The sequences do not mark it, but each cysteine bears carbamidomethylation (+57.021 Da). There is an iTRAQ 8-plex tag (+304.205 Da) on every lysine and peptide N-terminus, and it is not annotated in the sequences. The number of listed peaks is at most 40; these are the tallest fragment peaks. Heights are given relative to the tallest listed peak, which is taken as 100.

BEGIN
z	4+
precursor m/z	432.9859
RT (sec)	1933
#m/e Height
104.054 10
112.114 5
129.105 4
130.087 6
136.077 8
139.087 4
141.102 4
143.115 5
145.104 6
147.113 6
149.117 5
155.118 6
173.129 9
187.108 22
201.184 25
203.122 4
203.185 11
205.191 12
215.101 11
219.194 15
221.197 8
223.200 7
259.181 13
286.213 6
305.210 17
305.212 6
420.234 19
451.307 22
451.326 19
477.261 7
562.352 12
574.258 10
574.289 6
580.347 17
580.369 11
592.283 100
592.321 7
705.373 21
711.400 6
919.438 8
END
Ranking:
1. DGDIVDVMEK	0.99
PTMs: only the fixed ones; Molecular formula: C60[13C]14H125N17[15N]2O25S; Calculated monoisotopic mass: 1727.9225 Da; Explained intensity: 50%; Backbone bonds with an ion: 7 of 9; From protein: Sorbin and SH3 domain containing 1 (SORBS1, A0ABI7WUS8); Position in protein: 1450-1459; Neutral mass: 1727.914 Da; Stretches of unproven order: V5-V7
Fragment ions:
- b3+, 592.283
- int. VD-CO, 187.108
- b4+, 705.373
- y1+, 451.326
- b1+, 420.234
- y2-H2O+, 562.352
- int. VD, 215.101
- y2+, 580.369
- M immonium, 104.054
- b2+, 477.261
- b3-H2O+, 574.289
- y3+, 711.400
- cleaved tag, 305.212

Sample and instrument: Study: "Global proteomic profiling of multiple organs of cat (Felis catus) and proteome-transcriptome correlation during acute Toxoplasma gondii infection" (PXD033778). The biological source of the sample is Felis catus. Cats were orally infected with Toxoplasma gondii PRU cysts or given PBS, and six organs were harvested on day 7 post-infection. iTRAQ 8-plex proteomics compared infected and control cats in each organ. Proteins were subjected to digestion with trypsin. Acquisition was done on TripleTOF 5600.